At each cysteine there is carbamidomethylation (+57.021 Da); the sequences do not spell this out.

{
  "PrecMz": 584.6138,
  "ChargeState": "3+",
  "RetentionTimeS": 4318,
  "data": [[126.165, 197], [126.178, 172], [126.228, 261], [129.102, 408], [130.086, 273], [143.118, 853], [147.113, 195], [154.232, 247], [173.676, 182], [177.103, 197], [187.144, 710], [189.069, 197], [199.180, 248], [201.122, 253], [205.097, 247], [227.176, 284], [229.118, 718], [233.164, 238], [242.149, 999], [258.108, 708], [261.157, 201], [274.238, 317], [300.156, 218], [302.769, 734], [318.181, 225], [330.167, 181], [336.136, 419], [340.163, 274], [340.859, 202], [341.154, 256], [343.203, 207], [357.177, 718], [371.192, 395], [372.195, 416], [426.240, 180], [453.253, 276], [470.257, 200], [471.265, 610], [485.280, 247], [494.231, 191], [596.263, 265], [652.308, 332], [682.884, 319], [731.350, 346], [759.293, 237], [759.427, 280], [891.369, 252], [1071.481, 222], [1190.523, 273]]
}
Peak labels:
y6-H2O²⁺	357.177
b3	336.136
y1-H2O	129.102
y6	731.350
y11²⁺	652.308
y10	1190.523
y1-NH3	130.086
y7	891.369
int. GFL	318.181
int. IDA	300.156
y2	261.157
b2	189.069
y1	147.113
y8-NH3²⁺	494.231
Suggested sequence: MGFLIDALCHFDANK (confidence 99%)
Mods: only the fixed ones
Molecular formula: C78H118N20O22S2
Precursor error: +1.4 ppm
Intensity explained: 26%
Bond coverage: 8 of 14
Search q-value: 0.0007
Measured neutral mass: 1750.820 Da
Order not shown by the fragments: M1-G2, D6-L8, H10-A13

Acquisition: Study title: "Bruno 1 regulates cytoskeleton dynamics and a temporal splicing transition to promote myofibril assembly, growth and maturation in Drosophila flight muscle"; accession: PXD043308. The sample analysed here came from Drosophila melanogaster. Sample details: material: flight muscle. Protease used: trypsin. The peptide ions were fragmented by HCD; the mass spectrometer was Q Exactive HF.